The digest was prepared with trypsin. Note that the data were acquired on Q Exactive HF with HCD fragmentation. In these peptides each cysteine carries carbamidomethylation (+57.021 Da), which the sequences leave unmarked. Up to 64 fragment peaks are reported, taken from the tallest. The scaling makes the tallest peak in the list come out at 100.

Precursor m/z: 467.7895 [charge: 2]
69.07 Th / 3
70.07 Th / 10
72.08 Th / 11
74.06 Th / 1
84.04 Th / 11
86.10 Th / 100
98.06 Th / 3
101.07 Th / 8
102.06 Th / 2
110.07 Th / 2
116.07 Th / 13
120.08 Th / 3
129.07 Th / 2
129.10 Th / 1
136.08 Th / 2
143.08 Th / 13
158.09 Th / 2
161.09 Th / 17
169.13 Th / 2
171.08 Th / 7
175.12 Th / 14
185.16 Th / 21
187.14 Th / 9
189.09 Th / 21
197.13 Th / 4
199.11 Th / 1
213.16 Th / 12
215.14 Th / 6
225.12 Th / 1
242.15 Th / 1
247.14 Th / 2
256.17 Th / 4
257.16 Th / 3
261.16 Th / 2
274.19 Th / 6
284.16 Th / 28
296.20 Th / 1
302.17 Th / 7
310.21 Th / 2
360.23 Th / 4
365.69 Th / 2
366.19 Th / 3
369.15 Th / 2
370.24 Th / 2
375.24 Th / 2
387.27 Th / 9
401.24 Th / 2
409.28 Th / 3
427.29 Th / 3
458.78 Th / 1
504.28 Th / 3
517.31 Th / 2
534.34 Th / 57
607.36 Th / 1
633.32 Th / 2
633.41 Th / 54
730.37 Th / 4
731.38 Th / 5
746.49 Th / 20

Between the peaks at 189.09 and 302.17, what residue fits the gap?
The separation is 113.08, consistent with leucine or isoleucine (L/I) at residue mass 113.08.

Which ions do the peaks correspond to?
m/z 72.08: imm(V)
m/z 74.06: imm(T)
m/z 86.10: imm(L/I)
m/z 120.08: imm(F)
m/z 158.09: y1-17
m/z 161.09: a2
m/z 171.08: b2-18
m/z 175.12: y1
m/z 185.16: int. IV-28
m/z 187.14: int. TI-28
m/z 189.09: b2
m/z 197.13: int. TI-18
m/z 213.16: int. IV
m/z 215.14: int. TI
m/z 247.14: int. VF
m/z 257.16: y2-17
m/z 261.16: int. FL
m/z 274.19: y2
m/z 284.16: b3-18
m/z 302.17: b3
m/z 360.23: int. IVF
m/z 370.24: y3-17
m/z 387.27: y3
m/z 401.24: b4
m/z 458.78: prec-18^2
m/z 517.31: y4-17
m/z 534.34: y4
m/z 633.41: y5
m/z 746.49: y6

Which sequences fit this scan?
STIVFLVR 99%

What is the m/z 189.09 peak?
m/z 189.09 represents b2, namely the first 2 residues (ST), charge 1+.

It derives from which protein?
Sulfate-binding protein (cysP, Q0K9H7), residues 116 to 123.

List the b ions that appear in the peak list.
b2, b3 and b4.

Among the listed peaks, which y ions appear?
y1, y2, y3, y4, y5 and y6.